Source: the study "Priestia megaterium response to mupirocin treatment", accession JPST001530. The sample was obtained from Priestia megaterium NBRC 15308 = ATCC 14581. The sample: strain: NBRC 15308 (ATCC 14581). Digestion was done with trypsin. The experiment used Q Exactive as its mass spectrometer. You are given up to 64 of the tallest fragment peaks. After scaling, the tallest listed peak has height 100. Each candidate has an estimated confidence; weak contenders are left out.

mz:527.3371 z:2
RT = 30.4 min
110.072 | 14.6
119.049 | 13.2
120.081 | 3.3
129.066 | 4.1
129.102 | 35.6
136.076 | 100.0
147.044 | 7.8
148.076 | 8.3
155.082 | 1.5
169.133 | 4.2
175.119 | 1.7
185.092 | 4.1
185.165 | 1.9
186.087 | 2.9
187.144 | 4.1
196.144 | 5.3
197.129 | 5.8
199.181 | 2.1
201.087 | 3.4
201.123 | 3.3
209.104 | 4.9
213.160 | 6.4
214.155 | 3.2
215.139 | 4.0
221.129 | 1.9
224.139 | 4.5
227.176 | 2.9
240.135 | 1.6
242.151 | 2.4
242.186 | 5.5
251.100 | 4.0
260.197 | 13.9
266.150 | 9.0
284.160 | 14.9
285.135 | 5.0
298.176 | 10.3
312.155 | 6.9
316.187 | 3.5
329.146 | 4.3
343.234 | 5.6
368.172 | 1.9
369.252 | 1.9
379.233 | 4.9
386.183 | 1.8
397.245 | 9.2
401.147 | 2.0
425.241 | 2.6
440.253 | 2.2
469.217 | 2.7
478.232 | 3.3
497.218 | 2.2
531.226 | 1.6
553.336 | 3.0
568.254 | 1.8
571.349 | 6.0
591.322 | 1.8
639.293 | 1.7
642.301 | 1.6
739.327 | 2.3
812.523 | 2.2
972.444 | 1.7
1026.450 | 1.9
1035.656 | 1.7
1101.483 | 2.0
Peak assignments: 260.20 = y2 +IK, 571.35 = y5 +PVD, 812.52 = y7 +LK, 242.15 = b2 +QL, 129.10 = y1-H2O, 242.19 = y2-H2O, 553.34 = y5-H2O, 224.14 = b2-H2O, 214.16 = a2
Top hit: QLLKPVDIK
Posterior probability: 0.90
Monoisotopic mass: 1052.6594 Da; Error: +0.3 ppm; Backbone bonds with an ion: 3 of 8; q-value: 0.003; Source protein: UDP-N-acetylglucosamine 1-carboxyvinyltransferase (murA, A0A0B6AHJ7); Location: 286-294; Protein's organism: Priestia megaterium; Measured neutral mass: 1052.660 Da